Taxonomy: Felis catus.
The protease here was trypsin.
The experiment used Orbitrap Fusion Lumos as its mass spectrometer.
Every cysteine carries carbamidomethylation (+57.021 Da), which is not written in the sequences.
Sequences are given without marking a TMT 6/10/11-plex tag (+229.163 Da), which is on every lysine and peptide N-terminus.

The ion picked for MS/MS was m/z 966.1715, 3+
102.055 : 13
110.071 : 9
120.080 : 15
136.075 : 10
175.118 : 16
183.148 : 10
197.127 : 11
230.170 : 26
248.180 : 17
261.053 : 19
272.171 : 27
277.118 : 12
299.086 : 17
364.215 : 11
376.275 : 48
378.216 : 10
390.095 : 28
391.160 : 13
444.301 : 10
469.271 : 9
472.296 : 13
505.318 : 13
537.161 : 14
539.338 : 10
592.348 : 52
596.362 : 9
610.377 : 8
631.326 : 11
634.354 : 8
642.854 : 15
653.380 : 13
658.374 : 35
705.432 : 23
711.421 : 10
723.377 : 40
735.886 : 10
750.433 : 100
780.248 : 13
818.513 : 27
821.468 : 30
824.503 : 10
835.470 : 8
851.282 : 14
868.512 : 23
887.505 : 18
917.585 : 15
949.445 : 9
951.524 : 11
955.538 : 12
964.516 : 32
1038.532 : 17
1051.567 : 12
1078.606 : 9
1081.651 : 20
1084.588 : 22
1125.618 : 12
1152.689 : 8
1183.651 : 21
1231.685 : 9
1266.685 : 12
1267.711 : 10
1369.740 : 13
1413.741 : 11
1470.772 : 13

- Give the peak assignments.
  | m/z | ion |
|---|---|
| 376.275 | y1 |
| 539.338 | y2 |
| 596.362 | y3 |
| 653.380 | y4 |
| 750.433 | y5 |
| 821.468 | y6 |
| 1051.567 | y8 |
| 472.296 | b2 |
| 658.374 | b3 |
| 868.512 | b5 |
| 955.538 | b6 |
| 1084.588 | b7 |
| 1183.651 | b8 |
| 1413.741 | b10 |
| 1470.772 | b11 |
| 1266.685 | b9-H2O |
| 444.301 | a2 |
| 102.055 | Imm-E |
| 120.080 | Imm-F |
| 136.075 | Imm-Y |
| 230.170 | intact tag |

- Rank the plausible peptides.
  LEWPLSEVTEGVFETEAPGGYK [0.99]

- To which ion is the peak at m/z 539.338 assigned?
  m/z 539.338 represents y2, namely the last 2 residues (YK), charge 1+.

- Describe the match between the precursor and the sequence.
  Theoretical m/z 966.1722; mass error -0.7 ppm.

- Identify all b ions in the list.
  b2, b3, b5, b6, b7, b8, b10 and b11.